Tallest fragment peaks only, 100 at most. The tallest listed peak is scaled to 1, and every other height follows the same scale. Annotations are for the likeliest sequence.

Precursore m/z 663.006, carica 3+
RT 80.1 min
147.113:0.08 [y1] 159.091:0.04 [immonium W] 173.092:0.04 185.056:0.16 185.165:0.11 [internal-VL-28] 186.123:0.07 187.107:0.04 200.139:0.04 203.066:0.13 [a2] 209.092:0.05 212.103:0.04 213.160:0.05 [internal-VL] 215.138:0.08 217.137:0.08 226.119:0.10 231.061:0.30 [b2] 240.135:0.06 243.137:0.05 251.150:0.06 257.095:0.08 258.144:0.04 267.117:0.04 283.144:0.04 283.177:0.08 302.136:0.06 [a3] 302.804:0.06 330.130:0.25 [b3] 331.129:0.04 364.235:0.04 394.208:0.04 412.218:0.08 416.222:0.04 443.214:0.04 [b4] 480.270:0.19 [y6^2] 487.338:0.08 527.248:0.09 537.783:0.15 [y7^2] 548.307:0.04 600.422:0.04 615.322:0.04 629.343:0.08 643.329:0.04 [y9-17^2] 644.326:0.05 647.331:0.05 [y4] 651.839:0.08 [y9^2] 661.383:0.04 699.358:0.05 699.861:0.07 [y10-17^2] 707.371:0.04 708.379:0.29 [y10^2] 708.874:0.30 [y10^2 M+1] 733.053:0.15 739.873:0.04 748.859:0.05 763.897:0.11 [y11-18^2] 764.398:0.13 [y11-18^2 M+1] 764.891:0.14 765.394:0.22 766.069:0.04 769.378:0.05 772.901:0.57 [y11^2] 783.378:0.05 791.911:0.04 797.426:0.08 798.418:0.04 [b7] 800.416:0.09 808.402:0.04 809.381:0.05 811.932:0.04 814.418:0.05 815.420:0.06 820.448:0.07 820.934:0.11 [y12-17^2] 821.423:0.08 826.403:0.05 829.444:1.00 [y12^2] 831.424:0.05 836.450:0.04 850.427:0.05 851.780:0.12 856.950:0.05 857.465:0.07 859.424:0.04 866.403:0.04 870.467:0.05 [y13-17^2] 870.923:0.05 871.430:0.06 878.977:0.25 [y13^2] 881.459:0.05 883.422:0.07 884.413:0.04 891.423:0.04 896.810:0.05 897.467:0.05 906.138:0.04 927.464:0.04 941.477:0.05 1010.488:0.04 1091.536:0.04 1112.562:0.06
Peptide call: DDVLEILDDRRQWWK (near certain, 99%)
Formula: C89H135N25O27; Calculated mass: 1985.9959 Da; Share of listed intensity explained: 50%; Bonds covered: 10 of 14; From protein: Epidermal growth factor receptor kinase substrate 8 (Eps8, Q08509); Residues: 554-568; Neutral mass: 1985.996 Da; Stretches of unproven order: Q12-W14

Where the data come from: Sample organism: Mus musculus. Sample details: strain: NRAS-mutated mouse melanoma cells; material: cultured melanoma cells; medium: HAM F-12 with 10% fetal bovine serum; extract: anti-ARAF immunoprecipitation, on-bead tryptic digest. The proteins were cleaved with trypsin. The fragmentation method was HCD, and the measurements were made on Q Exactive HF-X.